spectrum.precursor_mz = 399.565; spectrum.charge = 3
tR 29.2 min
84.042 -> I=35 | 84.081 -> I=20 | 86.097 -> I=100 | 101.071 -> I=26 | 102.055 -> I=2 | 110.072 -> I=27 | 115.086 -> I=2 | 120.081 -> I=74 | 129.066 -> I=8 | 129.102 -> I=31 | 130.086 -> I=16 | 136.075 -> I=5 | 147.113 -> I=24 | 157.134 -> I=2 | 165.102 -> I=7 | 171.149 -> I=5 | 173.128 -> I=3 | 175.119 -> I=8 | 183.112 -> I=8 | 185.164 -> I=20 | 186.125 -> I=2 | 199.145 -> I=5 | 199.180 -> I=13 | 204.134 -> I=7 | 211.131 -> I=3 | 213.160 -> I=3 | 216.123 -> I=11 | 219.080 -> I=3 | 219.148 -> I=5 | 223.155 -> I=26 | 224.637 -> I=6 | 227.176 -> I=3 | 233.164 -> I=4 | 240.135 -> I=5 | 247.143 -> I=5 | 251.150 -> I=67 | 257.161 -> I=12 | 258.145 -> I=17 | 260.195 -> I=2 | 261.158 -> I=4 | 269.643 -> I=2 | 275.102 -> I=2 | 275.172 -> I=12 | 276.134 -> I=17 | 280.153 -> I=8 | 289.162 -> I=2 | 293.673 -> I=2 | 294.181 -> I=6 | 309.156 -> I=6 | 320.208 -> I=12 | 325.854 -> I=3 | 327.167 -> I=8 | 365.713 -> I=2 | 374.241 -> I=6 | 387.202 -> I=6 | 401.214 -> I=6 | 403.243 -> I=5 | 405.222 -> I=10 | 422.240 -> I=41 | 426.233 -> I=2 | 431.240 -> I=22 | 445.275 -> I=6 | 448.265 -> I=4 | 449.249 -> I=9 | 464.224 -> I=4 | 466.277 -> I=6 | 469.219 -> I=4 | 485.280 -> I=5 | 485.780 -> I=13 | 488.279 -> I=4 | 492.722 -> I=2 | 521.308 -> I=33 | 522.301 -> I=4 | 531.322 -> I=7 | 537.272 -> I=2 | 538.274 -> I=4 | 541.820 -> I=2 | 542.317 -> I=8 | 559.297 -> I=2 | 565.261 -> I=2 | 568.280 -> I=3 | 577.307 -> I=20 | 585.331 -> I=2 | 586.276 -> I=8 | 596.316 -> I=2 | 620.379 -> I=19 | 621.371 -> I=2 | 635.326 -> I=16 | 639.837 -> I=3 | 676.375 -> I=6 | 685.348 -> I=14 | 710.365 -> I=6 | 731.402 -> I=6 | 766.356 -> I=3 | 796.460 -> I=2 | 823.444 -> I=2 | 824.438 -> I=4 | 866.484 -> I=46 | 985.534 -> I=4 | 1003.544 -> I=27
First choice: HIPTQVVFQK (confidence 99%)
PTMs: none
Calculated monoisotopic mass: 1195.6713 Da
Explained intensity: 63%
Bond coverage: 7 of 9
Protein match: Phosphatidylinositol transfer protein SFH5 (SMACR_03640, A0A8S8ZAY3)
Position in protein: 117-126
Protein's organism: Sordaria macrospora
Precursor neutral mass: 1195.673 Da
What each peak is: imm. K-NH3 84.081 | imm. L/I 86.097 | imm. Q 101.071 | imm. H 110.072 | imm. F 120.081 | y1-H2O 129.102 | y1-NH3 130.086 | y1 147.113 | internal VV-CO 171.149 | internal VV 199.145 | b4-H2O++ 216.123 | internal VF-CO 219.148 | a2 223.155 | internal VF 247.143 | b2 251.150 | y2-H2O 257.161 | y2-NH3 258.145 | y4++ 261.158 | y2 275.172 | internal FQ 276.134 | b5-H2O++ 280.153 | b5++ 289.162 | internal PTQ-H2O 309.156 | a3 320.208 | internal PTQ 327.167 | y3 422.240 | internal PTQV 426.233 | b4-H2O 431.240 | b4 449.249 | y4 521.308 | b5-H2O 559.297 | b5 577.307 | y5 620.379 | b6 676.375 | y6-NH3 731.402
Another precursor seems to contribute: RLEVRPDHFAGLGK (4+, m/z 399.48): y2 204.134 | y4 374.241 | y5 445.275 | b7 866.484 | b8 1003.544

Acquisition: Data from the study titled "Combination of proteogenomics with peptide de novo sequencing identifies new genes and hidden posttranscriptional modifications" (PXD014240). Derived from Sordaria macrospora. The protein sample was treated with trypsin for digestion.